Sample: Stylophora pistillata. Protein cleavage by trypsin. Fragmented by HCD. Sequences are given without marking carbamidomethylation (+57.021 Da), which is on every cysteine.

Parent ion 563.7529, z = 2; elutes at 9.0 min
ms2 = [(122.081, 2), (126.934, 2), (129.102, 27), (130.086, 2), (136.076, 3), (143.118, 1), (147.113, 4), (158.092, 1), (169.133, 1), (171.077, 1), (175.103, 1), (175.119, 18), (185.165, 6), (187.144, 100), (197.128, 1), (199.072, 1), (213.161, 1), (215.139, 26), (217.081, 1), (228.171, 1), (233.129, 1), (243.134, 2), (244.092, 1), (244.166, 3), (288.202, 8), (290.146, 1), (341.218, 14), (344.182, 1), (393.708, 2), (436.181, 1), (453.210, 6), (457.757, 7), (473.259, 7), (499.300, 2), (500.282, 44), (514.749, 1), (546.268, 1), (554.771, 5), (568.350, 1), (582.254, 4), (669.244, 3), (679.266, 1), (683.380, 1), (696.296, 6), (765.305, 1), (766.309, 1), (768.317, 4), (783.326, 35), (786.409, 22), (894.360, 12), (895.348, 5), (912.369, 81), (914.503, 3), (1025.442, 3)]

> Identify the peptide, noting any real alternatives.
TLESNEYDR (prob. 99%)

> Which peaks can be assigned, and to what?
* 136.076 = immonium Y
* 158.092 = y1-NH3
* 175.119 = y1
* 187.144 = a2
* 197.128 = b2-H2O
* 199.072 = internal ES-H2O
* 215.139 = b2
* 217.081 = internal ES
* 243.134 = internal LE
* 244.092 = internal NE
* 290.146 = y2
* 344.182 = b3
* 436.181 = y3-NH3
* 453.210 = y3
* 582.254 = y4
* 679.266 = y5-NH3
* 696.296 = y5
* 783.326 = y6
* 894.360 = y7-H2O
* 895.348 = y7-NH3
* 912.369 = y7

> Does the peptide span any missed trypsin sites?
Zero.